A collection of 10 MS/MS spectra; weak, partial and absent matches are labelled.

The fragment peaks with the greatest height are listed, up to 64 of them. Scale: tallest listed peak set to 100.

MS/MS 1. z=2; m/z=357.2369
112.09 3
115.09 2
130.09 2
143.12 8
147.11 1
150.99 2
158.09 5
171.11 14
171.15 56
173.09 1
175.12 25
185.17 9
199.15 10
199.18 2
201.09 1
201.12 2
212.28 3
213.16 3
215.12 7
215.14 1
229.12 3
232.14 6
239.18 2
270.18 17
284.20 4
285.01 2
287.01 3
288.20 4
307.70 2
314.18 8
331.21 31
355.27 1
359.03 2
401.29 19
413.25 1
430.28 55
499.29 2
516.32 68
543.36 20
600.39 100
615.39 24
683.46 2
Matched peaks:
112.09: Imm-R-NH3
143.12: a2
158.09: y1-NH3
171.11: b2
171.15: internal-VV-CO
175.12: y1
185.17: internal-IV-CO
199.15: internal-VV
213.16: internal-IV
215.12: y2-NH3
232.14: y2
284.20: b3
314.18: y3-NH3
331.21: y3
413.25: y4-NH3
430.28: y4
543.36: y5
600.39: y6
ID: IGIVVGR
Estimated confidence: secure, 98%
Formula: C32H60N10O8
Precursor error: -0.4 ppm
Intensity explained: 69%
Observed mass: 712.459 Da

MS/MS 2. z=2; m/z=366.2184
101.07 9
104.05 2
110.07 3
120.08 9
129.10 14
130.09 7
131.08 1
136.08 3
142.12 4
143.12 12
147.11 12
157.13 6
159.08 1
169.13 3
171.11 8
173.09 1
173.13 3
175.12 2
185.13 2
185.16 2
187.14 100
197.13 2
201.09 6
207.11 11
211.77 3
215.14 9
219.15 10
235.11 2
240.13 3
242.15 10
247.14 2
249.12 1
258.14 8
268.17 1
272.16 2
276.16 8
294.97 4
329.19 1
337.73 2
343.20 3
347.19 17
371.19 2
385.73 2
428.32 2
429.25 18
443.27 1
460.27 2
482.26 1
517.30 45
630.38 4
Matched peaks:
129.10: y1-H2O
130.09: y1-NH3
143.12: internal-LG-CO
147.11: y1
157.13: internal-IA-CO
171.11: internal-LG
173.09: internal-AE-CO
185.13: internal-IA
187.14: a2
197.13: b2-H2O
201.09: internal-AE
215.14: b2
242.15: internal-GIA
258.14: y2-H2O
272.16: b3
276.16: y2
329.19: y3-H2O
347.19: y3
371.19: internal-GIAE
460.27: y4
517.30: y5
630.38: y6
ID: TLGIAEK
Estimated confidence: probable, 95%
Formula: C32H58N8O11
Precursor error: -0.4 ppm
Intensity explained: 72%
Observed mass: 730.422 Da

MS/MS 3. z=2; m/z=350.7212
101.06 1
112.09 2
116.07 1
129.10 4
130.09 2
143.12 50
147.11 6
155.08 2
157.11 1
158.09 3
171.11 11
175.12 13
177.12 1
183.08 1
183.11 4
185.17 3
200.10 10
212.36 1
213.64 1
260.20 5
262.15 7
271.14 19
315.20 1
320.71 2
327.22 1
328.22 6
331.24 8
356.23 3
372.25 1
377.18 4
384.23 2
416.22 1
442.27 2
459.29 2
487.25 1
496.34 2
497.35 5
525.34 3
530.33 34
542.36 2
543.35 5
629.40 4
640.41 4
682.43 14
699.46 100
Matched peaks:
129.10: y1-H2O
130.09: y1-NH3
143.12: a2
147.11: y1
171.11: b2
260.20: y2
271.14: internal-AQA
315.20: y6++
331.24: y3
384.23: internal-AQAL
442.27: y4-NH3
459.29: y4
530.33: y5
629.40: y6
ID: AVAQALK
Estimated confidence: probable, 95%
Formula: C31H57N9O9
Precursor error: -0.1 ppm
Intensity explained: 42%
Observed mass: 699.428 Da

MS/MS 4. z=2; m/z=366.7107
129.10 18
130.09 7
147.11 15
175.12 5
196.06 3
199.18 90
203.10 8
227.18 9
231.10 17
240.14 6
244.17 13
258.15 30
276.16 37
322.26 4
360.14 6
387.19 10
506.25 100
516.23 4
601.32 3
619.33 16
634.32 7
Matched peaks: no ion series assigned
ID: no peptide assigned
Observed mass: 731.407 Da

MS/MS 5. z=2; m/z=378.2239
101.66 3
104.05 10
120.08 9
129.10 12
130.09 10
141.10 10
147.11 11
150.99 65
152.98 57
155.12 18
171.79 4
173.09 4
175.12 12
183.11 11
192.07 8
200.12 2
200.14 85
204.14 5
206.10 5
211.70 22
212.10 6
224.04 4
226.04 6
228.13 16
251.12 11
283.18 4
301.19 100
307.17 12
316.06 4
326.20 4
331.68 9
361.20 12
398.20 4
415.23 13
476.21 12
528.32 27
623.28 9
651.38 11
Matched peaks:
129.10: y1-H2O
130.09: y1-NH3
147.11: y1
200.14: a2
204.14: y2
212.10: internal-NP
228.13: b2
283.18: y3-H2O
301.19: y3
398.20: y4-NH3
415.23: y4
528.32: y5
ID: NILNPGK
Estimated confidence: probable, 90%
Formula: C33H58N10O10
Precursor error: -0.6 ppm
Intensity explained: 47%
Observed mass: 754.433 Da

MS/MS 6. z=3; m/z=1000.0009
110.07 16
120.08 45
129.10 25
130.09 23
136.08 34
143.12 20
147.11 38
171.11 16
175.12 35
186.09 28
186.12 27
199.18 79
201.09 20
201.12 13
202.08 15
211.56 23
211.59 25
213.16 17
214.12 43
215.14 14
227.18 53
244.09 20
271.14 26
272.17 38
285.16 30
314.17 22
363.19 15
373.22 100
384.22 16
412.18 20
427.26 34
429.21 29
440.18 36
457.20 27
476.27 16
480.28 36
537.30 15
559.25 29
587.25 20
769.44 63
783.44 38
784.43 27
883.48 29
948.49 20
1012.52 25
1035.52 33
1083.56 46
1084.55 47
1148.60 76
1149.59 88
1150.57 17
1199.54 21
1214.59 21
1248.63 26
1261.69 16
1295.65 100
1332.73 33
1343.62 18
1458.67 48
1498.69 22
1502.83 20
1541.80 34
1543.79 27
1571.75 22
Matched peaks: no ion series assigned
ID: no confident match
Observed mass: 2996.981 Da

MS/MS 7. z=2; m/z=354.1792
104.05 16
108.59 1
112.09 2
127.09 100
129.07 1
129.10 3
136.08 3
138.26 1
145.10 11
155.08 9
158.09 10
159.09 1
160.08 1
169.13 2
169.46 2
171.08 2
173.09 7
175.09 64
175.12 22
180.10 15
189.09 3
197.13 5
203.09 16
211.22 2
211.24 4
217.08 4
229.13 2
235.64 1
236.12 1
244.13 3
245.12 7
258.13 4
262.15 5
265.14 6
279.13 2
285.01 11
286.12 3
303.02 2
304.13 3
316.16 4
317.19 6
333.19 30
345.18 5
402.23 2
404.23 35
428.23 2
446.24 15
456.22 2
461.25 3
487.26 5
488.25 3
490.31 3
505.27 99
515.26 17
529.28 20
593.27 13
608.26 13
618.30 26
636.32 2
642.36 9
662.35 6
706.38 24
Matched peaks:
104.05: Imm-M
112.09: Imm-R-NH3
145.10: internal-TA-CO
155.08: internal-TA-H2O
158.09: y1-NH3
173.09: internal-TA
175.09: a2
175.12: y1
203.09: b2
244.13: y5-H2O++
245.12: y2-NH3
262.15: y2
286.12: b3-H2O
304.13: b3
316.16: y3-NH3
333.19: y3
345.18: p-H2O++
404.23: y4
487.26: y5-H2O
505.27: y5
618.30: y6-H2O
636.32: y6
ID: AMTAASR
Estimated confidence: secure, 98%
Formula: C27H50N10O10S
Precursor error: +0.9 ppm
Intensity explained: 54%
Observed mass: 706.344 Da

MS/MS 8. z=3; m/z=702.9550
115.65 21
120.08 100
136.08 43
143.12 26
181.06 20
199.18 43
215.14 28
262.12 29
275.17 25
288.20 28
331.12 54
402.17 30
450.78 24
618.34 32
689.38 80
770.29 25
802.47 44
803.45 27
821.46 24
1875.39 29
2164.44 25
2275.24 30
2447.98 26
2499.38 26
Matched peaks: no ion series assigned
ID: unidentified
Observed mass: 2105.843 Da

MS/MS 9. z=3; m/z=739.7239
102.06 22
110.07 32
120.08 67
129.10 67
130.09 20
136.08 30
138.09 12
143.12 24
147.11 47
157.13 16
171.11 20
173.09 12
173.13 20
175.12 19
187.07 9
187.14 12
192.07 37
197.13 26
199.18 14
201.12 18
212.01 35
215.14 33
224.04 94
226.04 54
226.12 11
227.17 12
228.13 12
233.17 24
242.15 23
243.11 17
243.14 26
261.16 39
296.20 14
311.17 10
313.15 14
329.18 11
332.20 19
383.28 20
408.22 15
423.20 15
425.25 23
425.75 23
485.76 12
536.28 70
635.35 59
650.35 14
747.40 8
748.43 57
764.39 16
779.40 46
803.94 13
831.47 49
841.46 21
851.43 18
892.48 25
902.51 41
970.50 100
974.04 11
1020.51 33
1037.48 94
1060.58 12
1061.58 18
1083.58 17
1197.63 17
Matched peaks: no ion series assigned
ID: none found
Observed mass: 2216.150 Da

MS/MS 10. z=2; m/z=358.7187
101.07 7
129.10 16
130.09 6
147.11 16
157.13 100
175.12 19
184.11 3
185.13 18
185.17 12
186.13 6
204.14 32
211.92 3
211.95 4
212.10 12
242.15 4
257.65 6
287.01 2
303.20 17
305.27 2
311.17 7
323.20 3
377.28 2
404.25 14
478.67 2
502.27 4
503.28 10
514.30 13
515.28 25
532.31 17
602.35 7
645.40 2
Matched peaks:
101.07: Imm-Q
129.10: y1-H2O
130.09: y1-NH3
147.11: y1
157.13: a2
185.13: b2
186.13: y2-H2O
204.14: y2
242.15: internal-LQ
257.65: y5-H2O++
303.20: y3
323.20: y6++
404.25: y4
514.30: y5-H2O
515.28: y5-NH3
532.31: y5
645.40: y6
ID: ALQTVGK
Estimated confidence: probable, 95%
Formula: C31H57N9O10
Precursor error: +0.0 ppm
Intensity explained: 77%
Observed mass: 715.423 Da

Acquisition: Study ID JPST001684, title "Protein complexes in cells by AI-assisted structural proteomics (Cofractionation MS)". The analysed material came from Bacillus subtilis subsp. subtilis str. 168. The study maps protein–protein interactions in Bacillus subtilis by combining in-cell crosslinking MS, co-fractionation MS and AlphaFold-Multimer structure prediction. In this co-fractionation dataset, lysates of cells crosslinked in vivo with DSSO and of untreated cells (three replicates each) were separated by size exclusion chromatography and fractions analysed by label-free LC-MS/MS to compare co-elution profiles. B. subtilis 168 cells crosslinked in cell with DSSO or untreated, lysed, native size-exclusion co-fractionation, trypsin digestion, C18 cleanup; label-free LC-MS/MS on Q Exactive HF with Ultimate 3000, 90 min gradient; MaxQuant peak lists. Enzyme: trypsin.